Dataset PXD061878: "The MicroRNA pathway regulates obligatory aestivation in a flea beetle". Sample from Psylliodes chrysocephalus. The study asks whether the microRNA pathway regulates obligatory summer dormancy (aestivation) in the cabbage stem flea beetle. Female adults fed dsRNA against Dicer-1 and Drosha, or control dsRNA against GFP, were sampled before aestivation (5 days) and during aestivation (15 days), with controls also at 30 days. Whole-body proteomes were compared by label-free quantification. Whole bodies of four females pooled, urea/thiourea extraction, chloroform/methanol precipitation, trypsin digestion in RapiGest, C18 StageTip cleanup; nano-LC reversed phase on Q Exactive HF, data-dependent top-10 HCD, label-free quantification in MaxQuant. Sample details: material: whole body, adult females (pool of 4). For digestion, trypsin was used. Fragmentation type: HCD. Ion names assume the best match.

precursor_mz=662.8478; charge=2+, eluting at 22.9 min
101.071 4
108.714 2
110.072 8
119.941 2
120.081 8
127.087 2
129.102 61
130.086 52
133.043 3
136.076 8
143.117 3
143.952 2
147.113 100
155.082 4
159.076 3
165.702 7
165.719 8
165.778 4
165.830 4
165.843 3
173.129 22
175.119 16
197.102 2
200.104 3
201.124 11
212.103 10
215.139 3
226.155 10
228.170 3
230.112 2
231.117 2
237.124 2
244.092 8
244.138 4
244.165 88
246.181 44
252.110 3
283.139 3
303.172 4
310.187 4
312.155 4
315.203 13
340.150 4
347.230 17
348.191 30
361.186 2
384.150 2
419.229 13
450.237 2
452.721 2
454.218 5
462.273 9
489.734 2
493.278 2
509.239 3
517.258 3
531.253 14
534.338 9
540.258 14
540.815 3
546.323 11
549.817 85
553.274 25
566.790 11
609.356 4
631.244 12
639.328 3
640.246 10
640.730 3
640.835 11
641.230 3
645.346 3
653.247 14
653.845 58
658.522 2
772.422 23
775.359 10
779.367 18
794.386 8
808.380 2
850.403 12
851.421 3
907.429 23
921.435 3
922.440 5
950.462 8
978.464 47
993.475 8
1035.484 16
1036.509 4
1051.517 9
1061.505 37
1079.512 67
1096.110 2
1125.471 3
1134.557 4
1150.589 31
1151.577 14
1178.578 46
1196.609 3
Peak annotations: y1 = 147.113 | y2 = 246.181 | y3 = 347.230 | y6 = 546.323 | y8 = 772.422 | y10(2+) = 493.278 | y11(2+) = 549.817 | b3 = 340.150 | b5 = 553.274 | b7 = 779.367 | b8 = 850.403 | b9 = 907.429 | b9(2+) = 454.218 | b10 = 978.464 | b10(2+) = 489.734 | b11 = 1079.512 | b11(2+) = 540.258 | b12 = 1178.578 | y1-H2O = 129.102 | y1-NH3 = 130.086 | y2-H2O = 228.170 | y11-H2O(2+) = 540.815 | b11-H2O = 1061.505 | b11-H2O(2+) = 531.253 | a3 = 312.155 | a11 = 1051.517 | a12 = 1150.589 | precursor-H2O(2+) = 653.845 | TV-CO internal = 173.129 | AGA internal = 200.104 | TV internal = 201.124 | GAT-H2O internal = 212.103 | GAT internal = 230.112 | imm Q = 101.071
Best match: [Gln->pyro-Glu]-QDIGRPEAGATVK, 99%
Chemical formula: C56H93N17O20; Calculated monoisotopic mass: 1323.6783 Da; Mass error: +2.1 ppm; Share of listed intensity explained: 64%; Bonds covered: 9 of 12; Species: Psylliodes chrysocephalus; Measured neutral mass: 1323.681 Da; Residues whose order the peaks leave open: Q1-D2, G4-R5, P6-E7